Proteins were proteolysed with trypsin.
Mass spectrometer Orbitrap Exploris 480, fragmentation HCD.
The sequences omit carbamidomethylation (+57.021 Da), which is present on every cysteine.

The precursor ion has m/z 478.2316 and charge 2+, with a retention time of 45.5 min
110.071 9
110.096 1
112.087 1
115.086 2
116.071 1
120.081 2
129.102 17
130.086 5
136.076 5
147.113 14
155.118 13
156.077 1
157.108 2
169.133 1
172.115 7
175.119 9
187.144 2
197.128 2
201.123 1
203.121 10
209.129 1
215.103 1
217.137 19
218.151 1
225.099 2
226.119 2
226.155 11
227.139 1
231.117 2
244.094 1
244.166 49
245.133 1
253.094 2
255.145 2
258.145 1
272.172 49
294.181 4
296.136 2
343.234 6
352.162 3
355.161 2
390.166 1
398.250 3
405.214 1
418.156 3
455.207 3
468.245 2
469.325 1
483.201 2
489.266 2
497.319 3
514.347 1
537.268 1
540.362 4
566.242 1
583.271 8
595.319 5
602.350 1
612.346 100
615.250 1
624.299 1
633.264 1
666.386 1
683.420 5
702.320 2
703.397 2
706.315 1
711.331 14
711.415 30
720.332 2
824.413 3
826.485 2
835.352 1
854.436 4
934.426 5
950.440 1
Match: MISSNEFK
Match confidence: high, 90%
Other candidates: none
Modified residues: none
Precursor error: +0.6 ppm
Bonds covered: 6 of 7
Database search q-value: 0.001
Neutral mass: 954.449 Da
What each peak is:
- 147.113: y1
- 294.181: y2
- 537.268: y4
- 624.299: y5
- 711.331: y6
- 824.413: y7
- 245.133: b2
- 129.102: y1-18
- 130.086: y1-17
- 405.214: y3-18
- 217.137: a2
- 120.081: imm F
Another precursor seems to contribute: RGIAVDVPK, charge 2, m/z 477.79; its peaks: y2 244.166, y3 343.234, b4 398.250, b5 497.319, b6 612.346, b7 711.415